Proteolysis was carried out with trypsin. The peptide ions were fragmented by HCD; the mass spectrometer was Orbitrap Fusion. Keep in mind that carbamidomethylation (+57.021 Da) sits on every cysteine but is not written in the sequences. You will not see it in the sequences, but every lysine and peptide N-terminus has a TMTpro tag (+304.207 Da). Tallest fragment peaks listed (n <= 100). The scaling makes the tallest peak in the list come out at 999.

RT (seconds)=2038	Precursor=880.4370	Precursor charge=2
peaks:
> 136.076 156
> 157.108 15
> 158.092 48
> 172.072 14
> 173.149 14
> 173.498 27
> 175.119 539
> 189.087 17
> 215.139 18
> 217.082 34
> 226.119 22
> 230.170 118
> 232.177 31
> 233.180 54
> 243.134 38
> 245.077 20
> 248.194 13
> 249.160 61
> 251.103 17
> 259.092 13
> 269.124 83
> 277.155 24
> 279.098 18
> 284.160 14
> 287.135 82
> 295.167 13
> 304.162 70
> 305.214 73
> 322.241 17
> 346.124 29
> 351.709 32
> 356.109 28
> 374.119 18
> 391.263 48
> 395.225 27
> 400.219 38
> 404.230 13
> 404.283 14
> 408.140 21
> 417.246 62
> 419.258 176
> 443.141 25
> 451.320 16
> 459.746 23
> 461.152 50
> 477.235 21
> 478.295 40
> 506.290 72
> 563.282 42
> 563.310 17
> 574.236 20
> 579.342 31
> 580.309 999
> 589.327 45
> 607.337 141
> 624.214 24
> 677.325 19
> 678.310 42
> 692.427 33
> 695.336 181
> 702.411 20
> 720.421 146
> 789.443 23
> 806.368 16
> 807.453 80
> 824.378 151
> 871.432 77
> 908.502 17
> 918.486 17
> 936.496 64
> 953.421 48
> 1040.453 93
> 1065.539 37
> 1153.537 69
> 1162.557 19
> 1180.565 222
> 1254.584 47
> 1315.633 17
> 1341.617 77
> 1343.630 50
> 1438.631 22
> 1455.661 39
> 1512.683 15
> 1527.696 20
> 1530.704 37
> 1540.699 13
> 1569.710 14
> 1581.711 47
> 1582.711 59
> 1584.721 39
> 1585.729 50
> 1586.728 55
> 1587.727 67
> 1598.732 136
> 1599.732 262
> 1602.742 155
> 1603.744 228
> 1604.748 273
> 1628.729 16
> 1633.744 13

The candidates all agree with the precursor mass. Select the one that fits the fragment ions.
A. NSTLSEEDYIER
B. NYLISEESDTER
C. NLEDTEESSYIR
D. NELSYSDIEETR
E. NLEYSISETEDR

NSTLSEEDYIER, candidate A. Matching b and y ions: 20 for A, 5 for B, 4 for C, 4 for D and 4 for E.

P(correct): 0.99
Fragment assignments:
* 136.076 = Y immonium
* 157.108 = y(1)-H2O
* 158.092 = y(1)-NH3
* 175.119 = y(1)
* 189.087 = internal ST
* 215.139 = internal TL
* 217.082 = internal SE
* 243.134 = internal IE
* 245.077 = internal ED
* 249.160 = internal YI-CO
* 251.103 = internal DY-CO
* 259.092 = internal EE
* 277.155 = internal YI
* 279.098 = internal DY
* 287.135 = y(2)-NH3
* 304.162 = y(2)
* 305.214 = tag ion
* 346.124 = internal SEE
* 356.109 = internal EED-H2O
* 374.119 = internal EED
* 391.263 = a(1)
* 400.219 = y(3)-NH3
* 408.140 = internal EDY
* 417.246 = y(3)
* 419.258 = b(1)
* 461.152 = internal SEED
* 478.295 = a(2)
* 506.290 = b(2)
* 563.282 = y(4)-NH3
* 579.342 = a(3)
* 580.309 = y(4)
* 589.327 = b(3)-H2O
* 607.337 = b(3)
* 677.325 = y(5)-H2O
* 678.310 = y(5)-NH3
* 692.427 = a(4)
* 695.336 = y(5)
* 702.411 = b(4)-H2O
* 720.421 = b(4)
* 789.443 = b(5)-H2O
* 806.368 = y(6)-H2O
* 807.453 = b(5)
* 824.378 = y(6)
* 871.432 = precursor-H2O^2+
* 908.502 = a(6)
* 918.486 = b(6)-H2O
* 936.496 = b(6)
* 953.421 = y(7)
* 1040.453 = y(8)
* 1065.539 = b(7)
* 1153.537 = y(9)
* 1162.557 = b(8)-H2O
* 1180.565 = b(8)
* 1254.584 = y(10)
* 1315.633 = a(9)
* 1341.617 = y(11)
* 1343.630 = b(9)